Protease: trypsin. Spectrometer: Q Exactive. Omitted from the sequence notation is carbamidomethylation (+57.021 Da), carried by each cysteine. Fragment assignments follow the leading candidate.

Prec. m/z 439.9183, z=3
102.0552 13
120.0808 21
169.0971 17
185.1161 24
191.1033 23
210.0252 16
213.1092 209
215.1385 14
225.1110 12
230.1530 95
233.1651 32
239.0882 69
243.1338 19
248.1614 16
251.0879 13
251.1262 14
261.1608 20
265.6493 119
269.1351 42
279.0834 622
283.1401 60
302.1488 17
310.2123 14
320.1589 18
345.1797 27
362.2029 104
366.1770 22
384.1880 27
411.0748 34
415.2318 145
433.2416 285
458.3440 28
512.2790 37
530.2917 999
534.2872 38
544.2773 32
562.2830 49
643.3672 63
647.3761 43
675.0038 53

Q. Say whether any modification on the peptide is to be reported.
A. None to report.

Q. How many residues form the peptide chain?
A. It contains 12 residues.

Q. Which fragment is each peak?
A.
530.2917 y5
433.2416 b4
415.2318 b4-18
265.6493 y5^2
362.2029 y3
230.1530 y2-18
643.3672 y6
283.1401 int. PAN
512.2790 y5-18
233.1651 a2
345.1797 y3-17
384.1880 int. PANT
120.0808 imm F
261.1608 b2
243.1338 int. LE
320.1589 int. FAT
302.1488 int. FAT-18
169.0971 int. PA
248.1614 y2
215.1385 int. TL
102.0552 imm E

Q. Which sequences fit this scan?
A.
- IFATLELPANTK: probable

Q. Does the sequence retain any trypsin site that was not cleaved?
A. No missed sites.

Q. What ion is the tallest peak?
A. At m/z 530.2917 the ion is y5, which denotes the last 5 residues (PANTK), charge 1+.